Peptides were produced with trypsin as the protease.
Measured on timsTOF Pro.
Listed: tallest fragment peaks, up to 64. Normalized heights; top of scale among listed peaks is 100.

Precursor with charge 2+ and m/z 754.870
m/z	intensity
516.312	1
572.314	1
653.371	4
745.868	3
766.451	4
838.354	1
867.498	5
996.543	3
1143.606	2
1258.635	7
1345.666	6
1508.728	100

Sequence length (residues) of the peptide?
Length: 12 residues.

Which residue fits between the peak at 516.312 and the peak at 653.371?
The residue matching the gap of 137.059 is histidine (H), residue mass 137.059.

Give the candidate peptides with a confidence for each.
#1 YSDFETLHEVLR (prob. 99%)

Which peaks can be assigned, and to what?
516.312 is y4, 572.314 is y9++, 653.371 is y5, 745.868 is precursor-H2O++, 766.451 is y6, 838.354 is b7-H2O, 867.498 is y7, 996.543 is y8, 1143.606 is y9, 1258.635 is y10, 1345.666 is y11, 1508.728 is precursor

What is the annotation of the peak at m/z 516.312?
m/z 516.312 = y4; the last 4 residues (EVLR), charge 1+.

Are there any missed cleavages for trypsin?
No.